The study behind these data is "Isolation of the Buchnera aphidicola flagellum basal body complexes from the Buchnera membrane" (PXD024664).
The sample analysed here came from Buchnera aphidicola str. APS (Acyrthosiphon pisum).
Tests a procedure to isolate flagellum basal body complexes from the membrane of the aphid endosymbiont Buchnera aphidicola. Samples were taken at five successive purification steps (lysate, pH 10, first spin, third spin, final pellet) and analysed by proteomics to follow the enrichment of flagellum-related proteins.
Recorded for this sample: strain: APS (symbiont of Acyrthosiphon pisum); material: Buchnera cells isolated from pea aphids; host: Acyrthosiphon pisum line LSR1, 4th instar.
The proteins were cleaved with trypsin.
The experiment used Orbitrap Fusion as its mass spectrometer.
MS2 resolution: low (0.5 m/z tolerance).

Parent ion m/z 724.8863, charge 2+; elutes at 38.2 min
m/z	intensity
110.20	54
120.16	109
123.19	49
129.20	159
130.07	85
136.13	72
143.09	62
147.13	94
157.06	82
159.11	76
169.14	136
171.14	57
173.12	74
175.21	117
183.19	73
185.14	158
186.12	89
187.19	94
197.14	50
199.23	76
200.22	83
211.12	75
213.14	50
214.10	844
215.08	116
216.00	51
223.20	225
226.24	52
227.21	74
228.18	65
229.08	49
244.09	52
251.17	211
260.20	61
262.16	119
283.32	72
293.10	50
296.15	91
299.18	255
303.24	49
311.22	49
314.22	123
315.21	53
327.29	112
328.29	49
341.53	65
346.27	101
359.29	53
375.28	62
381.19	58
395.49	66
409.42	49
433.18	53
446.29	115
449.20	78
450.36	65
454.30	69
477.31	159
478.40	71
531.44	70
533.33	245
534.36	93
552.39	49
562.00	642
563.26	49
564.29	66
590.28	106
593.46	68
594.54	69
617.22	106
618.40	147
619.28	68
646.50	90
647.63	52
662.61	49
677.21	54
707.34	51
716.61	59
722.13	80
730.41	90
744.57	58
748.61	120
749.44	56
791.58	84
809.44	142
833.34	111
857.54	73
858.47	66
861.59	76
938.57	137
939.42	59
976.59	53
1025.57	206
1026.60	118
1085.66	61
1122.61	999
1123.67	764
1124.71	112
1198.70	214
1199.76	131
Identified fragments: 1122.61 [y_10], 214.10 [b_3], 1123.67 [y_10+i], 562.00 [y_10^2], 299.18 [a_4], 533.33 [y_5], 1025.57 [y_9], 129.20 [y_1-H2O], 618.40 [y_11^2], 809.44 [y_7], 938.57 [y_8], 262.16 [y_2], 1026.60 [y_9+i], 446.29 [y_4], 327.29 [b_4], 147.13 [y_1], 534.36 [y_5+i], 646.50 [y_6], 136.13 [Y immonium], 375.28 [y_3], 939.42 [y_8+i], 244.09 [y_2-H2O]
Peptide candidates:
1. GGVIPSEYISAIDK - almost certain
Theoretical neutral mass: 1447.7559 Da | Precursor mass error: +1.5 ppm | Explained intensity: 47% | Cleavages seen: 11 of 13 | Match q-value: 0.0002 | Protein match: Elongation factor G (fusA, P57593)